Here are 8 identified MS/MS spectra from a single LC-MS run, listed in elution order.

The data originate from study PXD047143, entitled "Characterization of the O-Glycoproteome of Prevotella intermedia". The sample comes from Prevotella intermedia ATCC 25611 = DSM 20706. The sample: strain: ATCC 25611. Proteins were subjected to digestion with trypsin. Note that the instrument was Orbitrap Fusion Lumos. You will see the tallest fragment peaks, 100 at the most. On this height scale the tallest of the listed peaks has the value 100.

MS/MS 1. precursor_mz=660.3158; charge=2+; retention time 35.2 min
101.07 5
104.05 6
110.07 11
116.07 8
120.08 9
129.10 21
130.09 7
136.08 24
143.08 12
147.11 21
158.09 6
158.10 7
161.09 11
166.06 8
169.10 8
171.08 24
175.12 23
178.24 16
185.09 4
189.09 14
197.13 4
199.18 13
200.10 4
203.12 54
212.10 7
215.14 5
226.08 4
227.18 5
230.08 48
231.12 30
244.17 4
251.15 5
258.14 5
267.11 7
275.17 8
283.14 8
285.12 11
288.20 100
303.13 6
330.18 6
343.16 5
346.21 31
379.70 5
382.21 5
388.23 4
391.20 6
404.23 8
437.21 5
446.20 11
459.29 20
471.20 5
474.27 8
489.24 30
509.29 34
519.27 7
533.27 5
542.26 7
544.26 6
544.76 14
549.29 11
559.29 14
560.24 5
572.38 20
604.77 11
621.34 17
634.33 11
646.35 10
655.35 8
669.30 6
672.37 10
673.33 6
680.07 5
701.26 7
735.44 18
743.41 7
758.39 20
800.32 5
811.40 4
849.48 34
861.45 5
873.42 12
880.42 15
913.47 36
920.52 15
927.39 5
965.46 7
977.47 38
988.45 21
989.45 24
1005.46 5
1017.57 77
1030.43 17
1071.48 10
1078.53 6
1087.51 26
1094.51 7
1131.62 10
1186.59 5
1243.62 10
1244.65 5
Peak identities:
230.08  b2
977.47  y9
913.47  y9-CH4SO
489.24  y9^2
175.12  y1
880.42  y8
646.35  y6
404.23  y4
158.09  y1-NH3
104.05  Imm-M
533.27  y5
1186.59  y11-H2O
343.16  b3
Best match: DNLPSM(ox)LEAASR 0.90
PTMs: oxidation on M6 | Measured neutral mass: 1318.617 Da
Probably mixed in: MVVDDHFADIR, charge 2, m/z 659.32; its peaks: b2 231.12, y2 288.20, b3 330.18, y4 474.27, b5 560.24, y5 621.34, y6 758.39, y7 873.42, y8 988.45, b9 1030.43, y9 1087.51

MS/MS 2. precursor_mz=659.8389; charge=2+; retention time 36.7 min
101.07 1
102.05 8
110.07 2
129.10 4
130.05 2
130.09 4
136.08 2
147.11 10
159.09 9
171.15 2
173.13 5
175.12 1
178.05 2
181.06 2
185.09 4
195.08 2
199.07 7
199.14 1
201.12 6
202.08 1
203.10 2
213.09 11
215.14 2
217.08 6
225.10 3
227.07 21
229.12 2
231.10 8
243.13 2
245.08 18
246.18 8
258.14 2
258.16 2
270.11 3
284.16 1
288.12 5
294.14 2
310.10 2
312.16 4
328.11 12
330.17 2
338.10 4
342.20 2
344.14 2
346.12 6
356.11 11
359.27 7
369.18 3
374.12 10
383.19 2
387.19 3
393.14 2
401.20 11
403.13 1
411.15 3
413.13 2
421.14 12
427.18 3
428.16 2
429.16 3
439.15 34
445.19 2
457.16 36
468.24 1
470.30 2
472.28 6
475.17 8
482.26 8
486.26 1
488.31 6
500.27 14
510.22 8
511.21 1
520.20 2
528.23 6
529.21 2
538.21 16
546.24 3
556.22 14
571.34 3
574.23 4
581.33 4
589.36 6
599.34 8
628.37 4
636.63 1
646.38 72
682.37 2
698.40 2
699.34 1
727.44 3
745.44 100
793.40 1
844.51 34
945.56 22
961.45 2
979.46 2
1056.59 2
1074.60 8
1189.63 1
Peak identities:
745.44  y7
646.38  y6
457.16  b4-H2O
844.51  y8
945.56  y9
227.07  b2-H2O
245.08  b2
556.22  b5-H2O
401.20  internal-GTEL
213.09  internal-ET-H2O
356.11  b3-H2O
147.11  y1
374.12  b3
1074.60  y10
475.17  b4
231.10  internal-ET
102.05  a1
246.18  y2
359.27  y3
217.08  a2
488.31  y4
589.36  y5
346.12  a3
201.12  internal-TV
173.13  internal-TV-CO
288.12  internal-GTE
130.09  y1-NH3
574.23  b5
129.10  y1-H2O
312.16  internal-ETV-H2O
628.37  y6-H2O
387.19  internal-VGTE
571.34  y5-H2O
727.44  y7-H2O
546.24  a5
270.11  internal-GTE-H2O
445.19  internal-DETV
1056.59  y10-H2O
243.13  internal-EL
330.17  internal-ETV
203.10  internal-ET-CO
342.20  internal-ELV
470.30  y4-H2O
215.14  internal-EL-CO
171.15  internal-VV-CO
258.14  internal-VGT
1189.63  y11
199.14  internal-VV
Best match: EDETVVGTELVK 0.99
PTMs: none | Measured neutral mass: 1317.663 Da

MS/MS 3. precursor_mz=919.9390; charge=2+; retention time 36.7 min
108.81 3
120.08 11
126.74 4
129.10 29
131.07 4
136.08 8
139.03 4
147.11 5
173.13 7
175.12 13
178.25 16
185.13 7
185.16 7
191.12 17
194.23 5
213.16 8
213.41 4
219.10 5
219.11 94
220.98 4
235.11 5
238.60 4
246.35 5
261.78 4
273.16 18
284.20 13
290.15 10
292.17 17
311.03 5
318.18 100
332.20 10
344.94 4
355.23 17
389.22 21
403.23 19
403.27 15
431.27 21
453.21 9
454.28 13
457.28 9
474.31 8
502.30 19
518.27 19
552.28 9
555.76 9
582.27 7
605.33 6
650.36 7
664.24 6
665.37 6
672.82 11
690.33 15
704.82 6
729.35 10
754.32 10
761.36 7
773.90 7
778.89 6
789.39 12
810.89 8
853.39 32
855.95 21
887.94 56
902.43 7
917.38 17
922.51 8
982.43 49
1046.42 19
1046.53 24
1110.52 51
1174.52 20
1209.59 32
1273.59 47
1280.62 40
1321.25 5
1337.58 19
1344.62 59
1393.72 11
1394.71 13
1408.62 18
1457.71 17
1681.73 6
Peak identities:
318.18  b3
219.11  b2
1344.62  y11-CH4SO
887.94  precursor-CH4SO^2
1110.52  y9-CH4SO
982.43  y8-CH4SO
1273.59  y10-CH4SO
853.39  y7-CH4SO
431.27  b4
1174.52  y9
1046.42  y8
518.27  y4-CH4SO
502.30  b5
1337.58  y10
1408.62  y11
917.38  y7
355.23  internal-AVIA
191.12  a2
1457.71  y12-CH4SO
403.27  a4
690.33  y6-CH4SO
284.20  internal-AVI
175.12  y1
120.08  Imm-F
672.82  y11-CH4SO^2
729.35  y12-CH4SO^2
754.32  y6
474.31  a5
136.08  Imm-Y
922.51  b8
810.89  y13^2
761.36  y12^2
582.27  y4
704.82  y11^2
665.37  b6
778.89  y13-CH4SO^2
Best match: FAVIAYKEYGDM(ox)M(ox)LR 0.99
PTMs: oxidation on M12 and oxidation on M13 | Measured neutral mass: 1837.863 Da

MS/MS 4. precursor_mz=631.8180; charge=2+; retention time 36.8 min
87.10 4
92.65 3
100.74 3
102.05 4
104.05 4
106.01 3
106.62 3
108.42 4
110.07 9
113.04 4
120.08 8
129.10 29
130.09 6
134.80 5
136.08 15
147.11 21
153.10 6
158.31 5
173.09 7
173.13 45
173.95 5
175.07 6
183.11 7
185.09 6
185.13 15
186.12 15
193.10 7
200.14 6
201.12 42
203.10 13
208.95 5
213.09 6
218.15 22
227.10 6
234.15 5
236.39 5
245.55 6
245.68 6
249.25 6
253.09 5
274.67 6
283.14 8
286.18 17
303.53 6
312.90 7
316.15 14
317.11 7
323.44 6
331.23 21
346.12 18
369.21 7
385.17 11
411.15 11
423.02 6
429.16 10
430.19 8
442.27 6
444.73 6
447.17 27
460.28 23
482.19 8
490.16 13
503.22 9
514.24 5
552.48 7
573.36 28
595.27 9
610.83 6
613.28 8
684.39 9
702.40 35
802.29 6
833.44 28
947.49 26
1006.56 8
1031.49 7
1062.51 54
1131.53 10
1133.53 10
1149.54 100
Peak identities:
1149.54  y10
1062.51  y9
173.13  a2
201.12  b2
702.40  y6
129.10  y1-H2O
833.44  y7
573.36  y5
947.49  y8
460.28  y4
218.15  y2
147.11  y1
331.23  y3
185.13  internal-IA
316.15  b3
490.16  internal-DNME
1131.53  y10-H2O
684.39  y6-H2O
503.22  internal-MEIE
430.19  b4
183.11  b2-H2O
317.11  internal-SDN
130.09  y1-NH3
200.14  y2-H2O
442.27  y4-H2O
102.05  Imm-E
104.05  Imm-M
Best match: ISDNMEIEIAK 0.99
PTMs: none | Measured neutral mass: 1261.621 Da

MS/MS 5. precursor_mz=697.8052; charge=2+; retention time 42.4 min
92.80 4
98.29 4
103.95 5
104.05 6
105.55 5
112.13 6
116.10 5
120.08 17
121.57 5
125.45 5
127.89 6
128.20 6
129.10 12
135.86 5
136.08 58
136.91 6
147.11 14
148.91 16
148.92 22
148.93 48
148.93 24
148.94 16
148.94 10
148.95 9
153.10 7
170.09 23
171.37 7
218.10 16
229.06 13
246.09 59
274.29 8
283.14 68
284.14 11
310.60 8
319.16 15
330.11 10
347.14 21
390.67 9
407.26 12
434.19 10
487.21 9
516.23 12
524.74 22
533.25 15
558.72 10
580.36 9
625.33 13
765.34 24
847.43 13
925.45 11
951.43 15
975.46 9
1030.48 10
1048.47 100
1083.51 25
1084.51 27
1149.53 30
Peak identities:
1048.47  y9
246.09  b2
1149.53  y10
765.34  y7
524.74  y9^2
347.14  b3
218.10  a2
533.25  y5
319.16  y3
951.43  y8
147.11  y1
229.06  b2-NH3
516.23  y5-NH3
129.10  y1-H2O
330.11  b3-NH3
434.19  y4
104.05  Imm-M
Best match: NMTPWTMVDGDK 0.99
PTMs: none | Measured neutral mass: 1393.596 Da
Probably mixed in: YFGTGNESMLFK, charge 2, m/z 697.33; its peaks: y3 407.26, y5 625.33, y8 925.45, y10 1083.51

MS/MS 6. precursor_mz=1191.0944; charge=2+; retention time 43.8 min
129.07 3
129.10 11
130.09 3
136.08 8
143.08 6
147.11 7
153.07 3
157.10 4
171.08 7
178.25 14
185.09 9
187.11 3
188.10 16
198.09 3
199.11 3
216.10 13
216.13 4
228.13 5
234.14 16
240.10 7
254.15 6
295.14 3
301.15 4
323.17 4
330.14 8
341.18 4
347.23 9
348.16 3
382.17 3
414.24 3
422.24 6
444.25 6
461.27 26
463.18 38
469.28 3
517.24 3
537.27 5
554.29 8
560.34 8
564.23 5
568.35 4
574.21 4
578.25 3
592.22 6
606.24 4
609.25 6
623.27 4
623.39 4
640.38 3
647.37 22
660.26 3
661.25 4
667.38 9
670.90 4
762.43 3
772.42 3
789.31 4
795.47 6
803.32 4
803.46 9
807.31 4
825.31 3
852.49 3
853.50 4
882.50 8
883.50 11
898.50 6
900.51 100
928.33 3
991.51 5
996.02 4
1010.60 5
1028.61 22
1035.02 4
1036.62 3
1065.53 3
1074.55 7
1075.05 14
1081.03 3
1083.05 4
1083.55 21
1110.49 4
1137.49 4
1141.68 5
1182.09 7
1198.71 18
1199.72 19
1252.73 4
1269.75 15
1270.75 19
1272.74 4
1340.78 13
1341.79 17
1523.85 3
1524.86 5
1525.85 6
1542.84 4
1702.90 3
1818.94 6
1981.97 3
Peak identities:
463.18  internal-PSYD
461.27  y4
1083.55  y20^2
234.14  y2
188.10  a2
1075.05  y20-NH3^2
216.10  b2
129.10  y1-H2O
347.23  y3
330.14  internal-PSY-H2O
136.08  Imm-Y
560.34  y5
1074.55  y20-H2O^2
1182.09  precursor-H2O^2
147.11  y1
592.22  internal-PSYDE
444.25  y4-NH3
1818.94  y17
991.51  y18^2
807.31  b7
661.25  b6-NH3
1035.02  y19^2
789.31  b7-H2O
216.13  y2-H2O
660.26  b6-H2O
348.16  internal-PSY
295.14  b3-H2O
130.09  y1-NH3
382.17  b4-H2O
198.09  b2-H2O
414.24  internal-VNLS
Best match: NTPSYDEWSAGFKPGIAVNLSK 0.90
PTMs: none | Measured neutral mass: 2380.174 Da

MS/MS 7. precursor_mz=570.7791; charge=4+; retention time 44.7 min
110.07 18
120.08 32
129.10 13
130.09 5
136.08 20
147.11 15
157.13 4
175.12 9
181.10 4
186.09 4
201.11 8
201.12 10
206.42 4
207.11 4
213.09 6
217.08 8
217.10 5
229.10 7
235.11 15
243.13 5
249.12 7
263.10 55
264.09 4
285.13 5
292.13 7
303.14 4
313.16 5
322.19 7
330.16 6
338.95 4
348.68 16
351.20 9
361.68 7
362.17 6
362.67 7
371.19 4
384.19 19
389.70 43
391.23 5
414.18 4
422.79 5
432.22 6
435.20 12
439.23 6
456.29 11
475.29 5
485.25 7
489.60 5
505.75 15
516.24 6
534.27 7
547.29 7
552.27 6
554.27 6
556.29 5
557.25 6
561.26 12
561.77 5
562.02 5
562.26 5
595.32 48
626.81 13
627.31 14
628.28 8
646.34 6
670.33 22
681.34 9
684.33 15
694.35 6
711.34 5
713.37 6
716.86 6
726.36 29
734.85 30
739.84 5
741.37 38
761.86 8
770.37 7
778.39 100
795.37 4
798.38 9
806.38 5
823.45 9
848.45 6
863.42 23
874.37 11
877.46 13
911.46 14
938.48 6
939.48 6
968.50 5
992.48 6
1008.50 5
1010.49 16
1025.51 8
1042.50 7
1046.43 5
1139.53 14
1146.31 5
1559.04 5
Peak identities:
595.32  y5
741.37  b7
120.08  Imm-F
734.85  y12^2
726.36  y6
863.42  y7
670.33  b6
136.08  Imm-Y
110.07  Imm-H
1010.49  y8
684.33  y11^2
147.11  y1
505.75  y8^2
627.31  y10^2 iso1
1139.53  y9
129.10  y1-H2O
626.81  y10^2
561.26  y9-H2O^2
351.20  y3
770.37  y13^2
485.25  b4
322.19  b3
362.67  b7-NH3^2
432.22  y7^2
330.16  internal-TDI
556.29  b5
130.09  y1-NH3
795.37  b8-NH3
371.19  b7^2
414.18  internal-EFH
157.13  a2
Best match: LAHYANAATDIEFHMPFGFK 0.99
PTMs: none | Taxon: Prevotella intermedia | Measured neutral mass: 2279.087 Da
Probably mixed in: FDVPFVC(cam)GAK, charge 2, m/z 570.28; its peaks: b2 263.10, b3 362.17, y4 435.20, y5 534.27, y6 681.34, y7 778.39, y8 877.46, y9 992.48

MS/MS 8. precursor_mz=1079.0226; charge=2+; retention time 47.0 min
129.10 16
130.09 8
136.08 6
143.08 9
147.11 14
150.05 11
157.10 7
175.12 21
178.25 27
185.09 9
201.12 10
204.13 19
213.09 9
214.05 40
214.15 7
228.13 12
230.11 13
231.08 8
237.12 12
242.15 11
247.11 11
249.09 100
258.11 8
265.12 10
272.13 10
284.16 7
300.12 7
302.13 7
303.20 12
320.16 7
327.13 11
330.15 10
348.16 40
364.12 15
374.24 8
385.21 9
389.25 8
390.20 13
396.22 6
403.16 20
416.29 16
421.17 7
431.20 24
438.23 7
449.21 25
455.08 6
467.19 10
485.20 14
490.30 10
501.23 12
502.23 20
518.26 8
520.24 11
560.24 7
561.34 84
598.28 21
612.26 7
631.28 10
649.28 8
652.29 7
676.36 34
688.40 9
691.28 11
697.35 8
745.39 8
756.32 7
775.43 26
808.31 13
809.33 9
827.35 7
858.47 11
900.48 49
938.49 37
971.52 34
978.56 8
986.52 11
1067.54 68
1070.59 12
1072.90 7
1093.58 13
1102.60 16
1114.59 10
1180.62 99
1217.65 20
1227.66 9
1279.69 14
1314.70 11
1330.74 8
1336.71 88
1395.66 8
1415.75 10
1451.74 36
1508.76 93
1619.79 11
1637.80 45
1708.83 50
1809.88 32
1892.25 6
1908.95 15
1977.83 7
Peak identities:
249.09  b2
1180.62  y10
1508.76  y14
1336.71  y12
561.34  y5
1067.54  y9
1708.83  y16
1637.80  y15
348.16  b3
938.49  y8
1451.74  y13
676.36  y6
1809.88  y17
775.43  y7
449.21  b4
431.20  b4-H2O
175.12  y1
502.23  b5-H2O
129.10  internal-GV-CO
1908.95  y18
1279.69  y11
247.11  internal-M(ox)V
1619.79  y15-H2O
520.24  b5
631.28  b6-H2O
272.13  internal-DGV
201.12  internal-VT
330.15  b3-H2O
490.30  y4
385.21  b4-CH4SO
185.09  b2-CH4SO
389.25  y3
258.11  internal-AEG
231.08  b2-H2O
649.28  b6
157.10  internal-GV
284.16  b3-CH4SO
320.16  a3
302.13  internal-TAE
136.08  Imm-Y
Best match: TM(ox)VTAEGDGVIEYVDATTIR 0.99
PTMs: oxidation on M2 | Taxon: Prevotella intermedia | Measured neutral mass: 2156.031 Da